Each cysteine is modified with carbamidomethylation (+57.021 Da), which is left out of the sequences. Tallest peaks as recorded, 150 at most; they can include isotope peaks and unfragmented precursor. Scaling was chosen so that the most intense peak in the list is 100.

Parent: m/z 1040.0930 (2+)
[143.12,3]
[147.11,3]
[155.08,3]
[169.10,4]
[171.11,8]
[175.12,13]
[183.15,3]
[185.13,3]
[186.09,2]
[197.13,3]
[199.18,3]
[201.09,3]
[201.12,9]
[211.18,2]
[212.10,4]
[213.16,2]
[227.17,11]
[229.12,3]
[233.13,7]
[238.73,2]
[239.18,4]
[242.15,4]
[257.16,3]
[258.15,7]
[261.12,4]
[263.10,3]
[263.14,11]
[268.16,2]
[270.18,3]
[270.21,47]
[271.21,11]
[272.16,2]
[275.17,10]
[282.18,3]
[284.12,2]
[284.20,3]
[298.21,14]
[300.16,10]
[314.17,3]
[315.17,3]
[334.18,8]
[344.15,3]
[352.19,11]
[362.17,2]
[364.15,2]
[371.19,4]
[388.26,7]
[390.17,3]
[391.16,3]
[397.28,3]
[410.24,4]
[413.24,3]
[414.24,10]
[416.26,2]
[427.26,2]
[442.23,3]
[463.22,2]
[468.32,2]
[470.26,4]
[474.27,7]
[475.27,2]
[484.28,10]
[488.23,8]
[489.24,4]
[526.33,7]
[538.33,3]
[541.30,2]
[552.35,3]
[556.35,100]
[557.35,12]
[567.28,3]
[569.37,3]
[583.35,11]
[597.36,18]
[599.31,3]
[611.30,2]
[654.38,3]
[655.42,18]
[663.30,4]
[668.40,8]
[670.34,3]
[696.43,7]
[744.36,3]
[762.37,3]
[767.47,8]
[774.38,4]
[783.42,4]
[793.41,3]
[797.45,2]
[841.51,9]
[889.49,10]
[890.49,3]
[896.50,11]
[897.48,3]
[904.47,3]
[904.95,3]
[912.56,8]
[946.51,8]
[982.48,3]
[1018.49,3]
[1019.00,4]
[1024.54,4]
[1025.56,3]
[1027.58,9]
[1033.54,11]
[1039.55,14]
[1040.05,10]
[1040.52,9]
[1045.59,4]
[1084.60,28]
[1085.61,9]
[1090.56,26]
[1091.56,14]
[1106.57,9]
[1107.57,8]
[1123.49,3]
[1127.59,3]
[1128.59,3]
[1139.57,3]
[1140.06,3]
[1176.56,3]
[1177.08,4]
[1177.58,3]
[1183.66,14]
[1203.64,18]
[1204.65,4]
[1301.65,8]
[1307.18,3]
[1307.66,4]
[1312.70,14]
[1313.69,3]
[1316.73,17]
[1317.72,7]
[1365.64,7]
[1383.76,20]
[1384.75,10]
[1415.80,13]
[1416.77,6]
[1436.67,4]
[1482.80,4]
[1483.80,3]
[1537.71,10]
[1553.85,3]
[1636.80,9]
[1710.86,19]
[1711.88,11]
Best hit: LLAVEAVAEVGDASVVPALQK
Match confidence: 99%
Chemical formula: C93H159N23O30
Share of listed intensity explained: 39%
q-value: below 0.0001
Species: Myxococcus xanthus
Precursor neutral mass: 2078.171 Da
Order taken from the database: S14-V15, P17-A18
Labelled peaks: 147.11 y1, 199.18 a2, 227.17 b2, 242.15 int(AVA), 257.16 y2-H2O, 258.15 y2-NH3, 268.16 int(VPA), 275.17 y2, 282.18 int(PAL), 284.20 int(LAV), 298.21 b3, 300.16 int(AVE), 371.19 int(AVEA), 388.26 y3, 397.28 b4, 410.24 int(PALQ), 413.24 int(LAVE), 526.33 b5, 556.35 y5, 557.35 y5 isotope, 569.37 a6, 597.36 b6, 655.42 y6, 696.43 b7, 767.47 b8, 841.51 y8, 896.50 b9, 912.56 y9, 1027.58 y10, 1084.60 y11, 1085.61 y11 isotope, 1183.66 y12, 1312.70 y13, 1383.76 y14, 1384.75 y14 isotope, 1482.80 y15, 1483.80 y15 isotope, 1553.85 y16

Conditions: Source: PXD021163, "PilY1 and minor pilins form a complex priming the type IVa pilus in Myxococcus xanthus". Sample species: Myxococcus xanthus DK 1622. Cells lysed in 2% SLS at 95 °C, reduced (TCEP), alkylated (iodoacetamide), acetone precipitated, trypsin digested, C18 desalted; nanoLC C18 120 min gradient on Q Exactive Plus, data-dependent MS/MS, label-free quantification (iBAQ). Recorded for this sample: strain: DK1622 derivative. Proteolysis: trypsin.